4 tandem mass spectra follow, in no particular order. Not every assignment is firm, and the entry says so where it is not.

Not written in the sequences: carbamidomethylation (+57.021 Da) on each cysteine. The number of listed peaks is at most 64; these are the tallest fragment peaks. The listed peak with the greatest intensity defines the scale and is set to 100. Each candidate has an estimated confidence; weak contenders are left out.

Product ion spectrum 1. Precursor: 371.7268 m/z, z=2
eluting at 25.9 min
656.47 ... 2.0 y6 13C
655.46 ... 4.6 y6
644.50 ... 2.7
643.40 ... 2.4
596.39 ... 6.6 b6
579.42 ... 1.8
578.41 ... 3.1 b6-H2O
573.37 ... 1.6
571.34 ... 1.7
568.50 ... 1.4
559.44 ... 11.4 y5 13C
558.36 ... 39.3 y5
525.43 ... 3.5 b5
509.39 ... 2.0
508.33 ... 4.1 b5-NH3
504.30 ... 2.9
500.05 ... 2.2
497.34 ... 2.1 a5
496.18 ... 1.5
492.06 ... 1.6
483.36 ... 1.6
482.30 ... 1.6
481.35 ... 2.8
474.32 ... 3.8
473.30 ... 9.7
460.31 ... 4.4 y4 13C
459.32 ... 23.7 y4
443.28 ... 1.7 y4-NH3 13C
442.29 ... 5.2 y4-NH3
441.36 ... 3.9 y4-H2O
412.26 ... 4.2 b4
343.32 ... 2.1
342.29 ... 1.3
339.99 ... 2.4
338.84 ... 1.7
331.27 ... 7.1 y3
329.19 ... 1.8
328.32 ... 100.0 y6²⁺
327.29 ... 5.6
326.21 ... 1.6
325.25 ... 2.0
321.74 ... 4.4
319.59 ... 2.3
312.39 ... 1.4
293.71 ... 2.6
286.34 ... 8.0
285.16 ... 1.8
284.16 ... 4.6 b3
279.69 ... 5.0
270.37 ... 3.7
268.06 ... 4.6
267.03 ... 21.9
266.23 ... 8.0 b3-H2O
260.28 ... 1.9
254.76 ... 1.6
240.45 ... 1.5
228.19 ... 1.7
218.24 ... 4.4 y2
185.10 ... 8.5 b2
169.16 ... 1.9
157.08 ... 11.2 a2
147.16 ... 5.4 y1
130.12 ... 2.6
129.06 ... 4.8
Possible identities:
#1 SPVQIAK (very high, 99%)
Formula: C33H59N9O10; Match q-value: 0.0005; Measured neutral mass: 741.439 Da; Residues the ladder does not order: none

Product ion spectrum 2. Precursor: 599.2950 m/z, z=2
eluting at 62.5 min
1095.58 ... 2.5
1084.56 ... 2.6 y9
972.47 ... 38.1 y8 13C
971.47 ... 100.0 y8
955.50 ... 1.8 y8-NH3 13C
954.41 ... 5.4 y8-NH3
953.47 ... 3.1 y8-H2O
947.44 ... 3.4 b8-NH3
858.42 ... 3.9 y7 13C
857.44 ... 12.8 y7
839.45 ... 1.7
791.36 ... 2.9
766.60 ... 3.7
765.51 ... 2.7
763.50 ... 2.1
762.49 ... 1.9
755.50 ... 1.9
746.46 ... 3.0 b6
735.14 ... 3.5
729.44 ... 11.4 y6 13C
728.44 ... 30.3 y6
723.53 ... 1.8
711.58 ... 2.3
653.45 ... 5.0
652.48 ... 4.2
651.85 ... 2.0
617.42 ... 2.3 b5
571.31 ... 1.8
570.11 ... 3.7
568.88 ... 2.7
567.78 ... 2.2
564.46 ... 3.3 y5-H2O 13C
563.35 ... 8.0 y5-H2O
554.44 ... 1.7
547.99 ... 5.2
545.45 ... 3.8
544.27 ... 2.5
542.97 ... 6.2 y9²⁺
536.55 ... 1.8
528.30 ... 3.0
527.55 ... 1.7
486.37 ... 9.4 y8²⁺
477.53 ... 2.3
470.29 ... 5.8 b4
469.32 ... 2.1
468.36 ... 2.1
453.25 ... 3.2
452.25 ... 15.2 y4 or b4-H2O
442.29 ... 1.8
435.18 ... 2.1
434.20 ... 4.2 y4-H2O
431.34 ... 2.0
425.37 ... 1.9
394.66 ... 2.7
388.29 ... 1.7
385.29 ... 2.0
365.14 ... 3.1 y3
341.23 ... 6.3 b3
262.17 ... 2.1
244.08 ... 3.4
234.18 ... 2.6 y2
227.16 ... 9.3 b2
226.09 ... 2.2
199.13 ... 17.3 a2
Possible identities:
#1 LINEFESMSK (very high, 99%)
Formula: C52H84N12O18S; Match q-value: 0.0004; Measured neutral mass: 1196.575 Da; Residues the ladder does not order: S9-K10

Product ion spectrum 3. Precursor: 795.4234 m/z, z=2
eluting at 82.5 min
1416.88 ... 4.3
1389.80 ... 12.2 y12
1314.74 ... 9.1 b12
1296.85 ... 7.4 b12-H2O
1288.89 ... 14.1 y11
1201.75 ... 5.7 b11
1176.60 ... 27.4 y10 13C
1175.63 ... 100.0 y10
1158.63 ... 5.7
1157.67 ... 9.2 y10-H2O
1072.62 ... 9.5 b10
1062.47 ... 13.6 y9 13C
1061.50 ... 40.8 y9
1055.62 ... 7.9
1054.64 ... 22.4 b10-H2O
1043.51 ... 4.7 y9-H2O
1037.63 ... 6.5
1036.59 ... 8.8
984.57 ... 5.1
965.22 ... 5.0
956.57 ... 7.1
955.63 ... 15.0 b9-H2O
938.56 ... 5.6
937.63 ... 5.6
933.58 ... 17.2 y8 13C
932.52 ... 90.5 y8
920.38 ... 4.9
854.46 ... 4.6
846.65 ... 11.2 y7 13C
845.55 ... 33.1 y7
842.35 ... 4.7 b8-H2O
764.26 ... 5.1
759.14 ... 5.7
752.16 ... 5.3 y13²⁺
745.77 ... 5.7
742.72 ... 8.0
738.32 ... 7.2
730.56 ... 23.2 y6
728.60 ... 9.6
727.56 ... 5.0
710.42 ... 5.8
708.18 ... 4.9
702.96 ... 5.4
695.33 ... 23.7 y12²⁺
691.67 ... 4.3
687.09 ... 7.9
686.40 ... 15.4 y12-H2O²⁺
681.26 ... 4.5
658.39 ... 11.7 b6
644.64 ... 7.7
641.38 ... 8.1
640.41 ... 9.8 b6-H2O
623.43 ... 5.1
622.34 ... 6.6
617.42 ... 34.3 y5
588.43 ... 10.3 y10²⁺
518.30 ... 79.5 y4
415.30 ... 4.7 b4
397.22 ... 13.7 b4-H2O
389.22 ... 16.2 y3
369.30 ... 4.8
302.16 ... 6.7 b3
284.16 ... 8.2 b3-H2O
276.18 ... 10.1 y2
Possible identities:
#1 SLTINESDLVEITR (low, 50%)
#2 SITINESDLVEITR (low, 50%)
Measured neutral mass: 1588.832 Da

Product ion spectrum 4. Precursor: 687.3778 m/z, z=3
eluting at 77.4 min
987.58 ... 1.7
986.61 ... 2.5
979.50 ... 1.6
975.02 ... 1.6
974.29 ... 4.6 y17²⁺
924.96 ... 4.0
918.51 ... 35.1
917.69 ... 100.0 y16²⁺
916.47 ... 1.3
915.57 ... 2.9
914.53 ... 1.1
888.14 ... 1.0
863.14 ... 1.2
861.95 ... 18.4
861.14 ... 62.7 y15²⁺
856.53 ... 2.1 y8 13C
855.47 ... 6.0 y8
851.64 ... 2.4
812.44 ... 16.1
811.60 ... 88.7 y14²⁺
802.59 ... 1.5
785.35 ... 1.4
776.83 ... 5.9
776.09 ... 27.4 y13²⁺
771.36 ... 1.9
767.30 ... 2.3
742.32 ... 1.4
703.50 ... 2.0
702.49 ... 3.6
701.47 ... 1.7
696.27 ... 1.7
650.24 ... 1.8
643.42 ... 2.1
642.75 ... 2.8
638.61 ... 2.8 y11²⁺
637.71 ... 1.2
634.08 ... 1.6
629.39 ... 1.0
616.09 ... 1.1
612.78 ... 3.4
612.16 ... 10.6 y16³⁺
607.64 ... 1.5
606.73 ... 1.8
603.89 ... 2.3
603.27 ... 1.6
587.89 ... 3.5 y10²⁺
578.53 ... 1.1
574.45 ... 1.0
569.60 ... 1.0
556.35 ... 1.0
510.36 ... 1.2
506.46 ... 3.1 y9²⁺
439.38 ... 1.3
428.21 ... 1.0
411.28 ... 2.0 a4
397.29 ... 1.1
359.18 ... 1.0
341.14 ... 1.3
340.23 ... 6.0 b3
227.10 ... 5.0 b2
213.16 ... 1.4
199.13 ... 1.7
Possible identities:
#1 ILLVACDTYRPAAIDQLK (very high, 99%)
Formula: C92H154N24O27S; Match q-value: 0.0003; Measured neutral mass: 2059.112 Da; Residues the ladder does not order: C6-D7, P11-K18

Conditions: Species in the dataset: Mesomycoplasma hyopneumoniae 232 and Mycoplasma feriruminatoris. Whole-proteome label-free shotgun comparison of a slow-growing mycoplasma (M. hyopneumoniae) and a fast-growing one (M. feriruminatoris) to study proteome features linked to growth rate. Cells of each species were grown in their own medium, lysed with urea or SDS buffer, with two biological replicates per condition and species. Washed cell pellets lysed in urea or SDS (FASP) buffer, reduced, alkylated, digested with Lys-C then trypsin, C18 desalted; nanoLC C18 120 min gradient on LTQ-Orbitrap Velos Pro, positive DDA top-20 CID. The digesting enzyme was trypsin. The fragmentation method was CID, and the measurements were made on LTQ Orbitrap Velos. Fragment tolerance: 0.5 m/z.